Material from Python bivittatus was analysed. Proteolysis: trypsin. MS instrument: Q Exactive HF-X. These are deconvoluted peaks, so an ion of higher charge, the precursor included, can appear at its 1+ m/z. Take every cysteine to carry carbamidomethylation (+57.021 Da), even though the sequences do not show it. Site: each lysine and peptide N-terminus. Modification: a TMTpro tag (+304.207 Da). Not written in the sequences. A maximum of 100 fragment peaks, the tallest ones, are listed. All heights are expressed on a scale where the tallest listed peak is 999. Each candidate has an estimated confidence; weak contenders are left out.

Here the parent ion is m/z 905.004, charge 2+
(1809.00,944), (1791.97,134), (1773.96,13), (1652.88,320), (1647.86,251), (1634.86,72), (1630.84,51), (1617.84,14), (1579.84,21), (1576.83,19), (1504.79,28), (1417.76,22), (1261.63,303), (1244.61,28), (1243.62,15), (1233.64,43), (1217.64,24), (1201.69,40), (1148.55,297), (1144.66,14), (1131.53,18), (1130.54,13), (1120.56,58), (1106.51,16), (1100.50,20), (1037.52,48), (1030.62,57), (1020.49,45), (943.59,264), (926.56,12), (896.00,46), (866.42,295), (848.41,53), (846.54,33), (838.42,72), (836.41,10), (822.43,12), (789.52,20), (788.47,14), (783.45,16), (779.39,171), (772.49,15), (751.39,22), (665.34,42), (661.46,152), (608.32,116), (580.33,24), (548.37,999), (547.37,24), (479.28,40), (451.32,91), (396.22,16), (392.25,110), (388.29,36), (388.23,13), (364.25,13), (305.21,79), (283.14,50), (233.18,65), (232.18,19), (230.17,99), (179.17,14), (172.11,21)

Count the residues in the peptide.
Peptide length = 12 residues.

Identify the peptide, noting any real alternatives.
SSEGNSPGQLPK - firm

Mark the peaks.
int. PGQ at 283.14 | cleaved tag at 305.21 | a1 at 364.25 | b1 at 392.25 | int. PGQL at 396.22 | y1 at 451.32 | b2 at 479.28 | y2 at 548.37 | a3 at 580.33 | b3 at 608.32 | y3 at 661.46 | b4 at 665.34 | a5 at 751.39 | y4-17 at 772.49 | b5 at 779.39 | y4 at 789.52 | a6 at 838.42 | y5 at 846.54 | b6-18 at 848.41 | b6 at 866.42 | p-18^2+ at 896.00 | y6-17 at 926.56 | y6 at 943.59 | b8 at 1020.49 | y7 at 1030.62 | a9 at 1120.56 | b9-18 at 1130.54 | b9-17 at 1131.53 | y8 at 1144.66 | b9 at 1148.55 | y9 at 1201.69 | a10 at 1233.64 | b10-18 at 1243.62 | b10-17 at 1244.61 | b10 at 1261.63 | y11 at 1417.76 | p at 1809.00

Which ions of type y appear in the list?
y1, y2, y3, y4, y5, y6, y7, y8, y9 and y11.